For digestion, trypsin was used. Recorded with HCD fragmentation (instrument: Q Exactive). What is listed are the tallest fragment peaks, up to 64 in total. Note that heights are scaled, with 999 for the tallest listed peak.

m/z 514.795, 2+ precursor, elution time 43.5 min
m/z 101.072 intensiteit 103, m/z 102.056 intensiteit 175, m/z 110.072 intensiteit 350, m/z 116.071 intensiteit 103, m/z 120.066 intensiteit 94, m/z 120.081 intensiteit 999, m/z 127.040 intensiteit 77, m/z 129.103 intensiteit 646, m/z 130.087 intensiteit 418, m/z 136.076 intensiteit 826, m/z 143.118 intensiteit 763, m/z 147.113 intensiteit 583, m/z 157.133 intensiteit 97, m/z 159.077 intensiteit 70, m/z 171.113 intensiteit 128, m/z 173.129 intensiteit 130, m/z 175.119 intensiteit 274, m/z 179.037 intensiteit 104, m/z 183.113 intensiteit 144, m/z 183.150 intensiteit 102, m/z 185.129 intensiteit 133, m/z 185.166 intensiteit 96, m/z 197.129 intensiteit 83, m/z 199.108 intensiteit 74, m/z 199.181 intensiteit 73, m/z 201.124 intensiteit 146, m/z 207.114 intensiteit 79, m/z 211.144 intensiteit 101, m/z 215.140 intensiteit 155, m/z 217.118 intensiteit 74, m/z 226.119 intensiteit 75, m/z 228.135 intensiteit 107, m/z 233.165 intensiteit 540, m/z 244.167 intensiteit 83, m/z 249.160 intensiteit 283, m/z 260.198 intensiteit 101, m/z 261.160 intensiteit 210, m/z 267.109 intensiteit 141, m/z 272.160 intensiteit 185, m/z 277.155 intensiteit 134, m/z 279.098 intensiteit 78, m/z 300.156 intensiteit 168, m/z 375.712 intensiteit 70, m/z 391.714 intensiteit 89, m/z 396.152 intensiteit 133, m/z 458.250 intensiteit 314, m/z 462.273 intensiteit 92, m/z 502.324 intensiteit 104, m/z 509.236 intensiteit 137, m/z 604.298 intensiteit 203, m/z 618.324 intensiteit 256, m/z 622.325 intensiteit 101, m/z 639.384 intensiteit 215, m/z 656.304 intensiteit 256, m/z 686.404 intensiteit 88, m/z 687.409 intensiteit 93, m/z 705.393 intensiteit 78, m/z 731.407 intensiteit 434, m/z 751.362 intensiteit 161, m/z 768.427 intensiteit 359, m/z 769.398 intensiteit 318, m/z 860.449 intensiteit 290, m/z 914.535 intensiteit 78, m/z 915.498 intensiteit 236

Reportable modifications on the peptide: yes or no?
No, none.

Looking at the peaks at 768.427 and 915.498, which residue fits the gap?
The difference is 147.071, which corresponds to phenylalanine (F), residue mass 147.068.

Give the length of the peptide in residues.
Residues: 8.

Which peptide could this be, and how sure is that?
1) LFEHELIK 99%

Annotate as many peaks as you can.
120.081 imm. F
129.103 y1-H2O
147.113 y1
233.165 a2
130.087 y1-NH3
768.427 y6
110.072 imm. H
458.250 y7^2+
656.304 b5
915.498 y7
639.384 y5
261.160 b2
102.056 imm. E
509.236 EHEL internal
396.152 EHE internal
502.324 y4
260.198 y2
375.712 y6-H2O^2+

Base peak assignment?
The signal at m/z 120.081 is annotated imm. F: the immonium ion of phenylalanine.

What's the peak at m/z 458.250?
Ion y7^2+ is the peak at m/z 458.250: the last 7 residues (FEHELIK), charge 2+.

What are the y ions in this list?
y1, y2, y4, y5, y6 and y7.